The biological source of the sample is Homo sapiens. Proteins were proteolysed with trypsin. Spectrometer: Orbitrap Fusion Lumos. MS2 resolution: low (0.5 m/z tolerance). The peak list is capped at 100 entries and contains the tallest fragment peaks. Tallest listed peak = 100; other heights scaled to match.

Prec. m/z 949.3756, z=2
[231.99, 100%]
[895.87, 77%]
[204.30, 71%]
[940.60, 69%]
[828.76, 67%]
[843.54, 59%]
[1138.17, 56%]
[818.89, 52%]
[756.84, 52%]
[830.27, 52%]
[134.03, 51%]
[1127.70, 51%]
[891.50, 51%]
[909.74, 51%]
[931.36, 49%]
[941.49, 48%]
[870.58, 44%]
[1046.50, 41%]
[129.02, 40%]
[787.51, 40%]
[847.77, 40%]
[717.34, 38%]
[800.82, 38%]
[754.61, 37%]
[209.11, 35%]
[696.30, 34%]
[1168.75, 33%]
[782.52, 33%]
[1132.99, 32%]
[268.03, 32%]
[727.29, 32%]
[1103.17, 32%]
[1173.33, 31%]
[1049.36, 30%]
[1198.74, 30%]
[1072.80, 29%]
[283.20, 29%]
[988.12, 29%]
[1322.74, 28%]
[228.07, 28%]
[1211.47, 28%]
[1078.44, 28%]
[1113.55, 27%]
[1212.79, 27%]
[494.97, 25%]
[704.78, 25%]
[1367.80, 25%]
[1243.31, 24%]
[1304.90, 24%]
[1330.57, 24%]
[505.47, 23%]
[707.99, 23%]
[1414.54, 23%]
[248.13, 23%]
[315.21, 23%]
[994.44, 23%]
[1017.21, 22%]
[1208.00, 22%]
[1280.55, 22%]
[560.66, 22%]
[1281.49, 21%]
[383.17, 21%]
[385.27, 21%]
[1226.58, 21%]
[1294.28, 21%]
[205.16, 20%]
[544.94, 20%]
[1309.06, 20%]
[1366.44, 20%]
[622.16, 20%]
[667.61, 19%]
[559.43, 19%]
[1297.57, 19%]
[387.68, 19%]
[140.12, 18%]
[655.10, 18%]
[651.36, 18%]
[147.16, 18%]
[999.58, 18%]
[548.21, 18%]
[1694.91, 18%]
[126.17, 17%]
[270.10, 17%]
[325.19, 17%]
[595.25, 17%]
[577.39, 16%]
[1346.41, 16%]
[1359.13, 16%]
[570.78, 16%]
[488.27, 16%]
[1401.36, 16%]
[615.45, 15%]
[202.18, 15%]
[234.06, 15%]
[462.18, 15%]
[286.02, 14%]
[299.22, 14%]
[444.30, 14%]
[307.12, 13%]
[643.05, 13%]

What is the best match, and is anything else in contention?
1. [Gln->pyro-Glu]-QNGSNDSDRYSDNEEGK - secure, 99%

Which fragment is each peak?
y1+	147.16
y2+	204.30
y4+	462.18
y8+	941.49
y10+	1212.79
y12+	1414.54
y12++	707.99
b3+	283.20
b12+	1322.74
y3-H2O+	315.21
y4-H2O+	444.30
b2-NH3+	209.11
precursor-H2O++	940.60

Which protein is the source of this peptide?
Lamina-associated polypeptide 2, isoform alpha (TMPO, P42166), residues 174 to 190.

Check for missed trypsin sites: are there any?
Yes, 1; the enzyme did not cut after R9.

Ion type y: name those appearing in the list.
y1, y2, y4, y8, y10 and y12.

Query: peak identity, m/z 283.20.
Identity of m/z 283.20: b3+ - the first 3 residues (QNG), charge 1+.